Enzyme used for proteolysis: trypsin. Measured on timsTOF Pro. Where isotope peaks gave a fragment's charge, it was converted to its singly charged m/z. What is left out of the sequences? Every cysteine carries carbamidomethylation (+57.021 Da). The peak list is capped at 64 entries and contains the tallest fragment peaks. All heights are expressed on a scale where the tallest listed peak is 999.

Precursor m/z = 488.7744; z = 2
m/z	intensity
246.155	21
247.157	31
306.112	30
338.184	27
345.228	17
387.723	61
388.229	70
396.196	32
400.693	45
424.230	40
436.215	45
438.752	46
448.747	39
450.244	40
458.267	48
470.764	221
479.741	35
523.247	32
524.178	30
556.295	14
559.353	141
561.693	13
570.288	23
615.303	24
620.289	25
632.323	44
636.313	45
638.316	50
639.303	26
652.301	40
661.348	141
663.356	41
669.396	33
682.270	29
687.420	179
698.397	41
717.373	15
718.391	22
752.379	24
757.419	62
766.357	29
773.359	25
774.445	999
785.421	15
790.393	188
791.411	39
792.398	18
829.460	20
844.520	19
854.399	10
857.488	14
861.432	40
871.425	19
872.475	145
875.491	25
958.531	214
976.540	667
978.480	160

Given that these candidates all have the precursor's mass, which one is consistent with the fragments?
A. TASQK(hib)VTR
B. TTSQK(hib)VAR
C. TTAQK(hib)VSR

Pick B, TTSQK(hib)VAR. Totals of matched b and y ions: 1 for A, 8 for B and 3 for C.

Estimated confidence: probable, 90%
Fragment matches:
  246.16 y2
  345.23 y3
  387.72 y6++
  559.35 y4
  615.30 b5-NH3
  632.32 b5
  687.42 y5
  757.42 y6-NH3
  774.45 y6
  857.49 y7-H2O
  875.49 y7
  976.54 precursor